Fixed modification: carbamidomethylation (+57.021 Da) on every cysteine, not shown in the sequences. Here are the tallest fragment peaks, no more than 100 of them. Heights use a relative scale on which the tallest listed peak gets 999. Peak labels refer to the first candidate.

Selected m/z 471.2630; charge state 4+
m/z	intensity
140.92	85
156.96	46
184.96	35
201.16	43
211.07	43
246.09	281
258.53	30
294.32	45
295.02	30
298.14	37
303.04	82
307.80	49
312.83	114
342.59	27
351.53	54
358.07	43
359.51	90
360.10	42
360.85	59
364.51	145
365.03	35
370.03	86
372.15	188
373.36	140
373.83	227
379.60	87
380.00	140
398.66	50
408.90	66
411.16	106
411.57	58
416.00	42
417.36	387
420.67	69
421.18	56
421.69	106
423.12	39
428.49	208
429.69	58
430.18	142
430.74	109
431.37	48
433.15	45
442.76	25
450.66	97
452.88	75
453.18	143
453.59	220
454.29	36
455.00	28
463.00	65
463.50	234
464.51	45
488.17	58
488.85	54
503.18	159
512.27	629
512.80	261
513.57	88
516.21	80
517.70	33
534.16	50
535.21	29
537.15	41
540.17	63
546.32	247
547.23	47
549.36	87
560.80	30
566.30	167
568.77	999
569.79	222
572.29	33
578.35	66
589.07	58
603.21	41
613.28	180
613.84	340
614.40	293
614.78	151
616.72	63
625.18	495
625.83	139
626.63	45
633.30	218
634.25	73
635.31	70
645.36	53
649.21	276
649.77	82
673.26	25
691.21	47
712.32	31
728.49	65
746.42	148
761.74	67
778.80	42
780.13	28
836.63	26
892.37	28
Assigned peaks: 246.09 is y2+ +AR, 603.21 is y5+ +NKD, 512.27 is y9++, 568.77 is y10++ +I, 625.18 is y11++ +L, 417.36 is y11+++, 433.15 is b3+ +ERF, 534.16 is b4+ +T, 633.30 is b5+ +V, 746.42 is b6+ +L, 430.18 is b7++ +I, 516.21 is b4-H2O+, 373.83 is b6++ or y10-H2O+++, 634.25 is b5+ M+1
Interpretation: ERFTVLISPHVNKDAR
Confidence: 0.99
Runners-up: none
Modifications: none | Share of listed intensity explained: 34% | Cleavages seen: 7 of 15 | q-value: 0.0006 | Source protein: Small ribosomal subunit protein uS10 (rpsJ, P0A7R7) | Location: 47-62 | Measured neutral mass: 1881.023 Da | Order not fixed by the main ion series: E1-F3, S8-V11, N12-D14, A15-R16

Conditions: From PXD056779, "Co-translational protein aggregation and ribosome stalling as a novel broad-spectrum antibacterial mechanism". The sample derives from Escherichia coli. Recorded for this sample: material: cells. Digest: trypsin. Recorded on LTQ Orbitrap Elite. The fragment scans are low resolution (about ±0.5 m/z).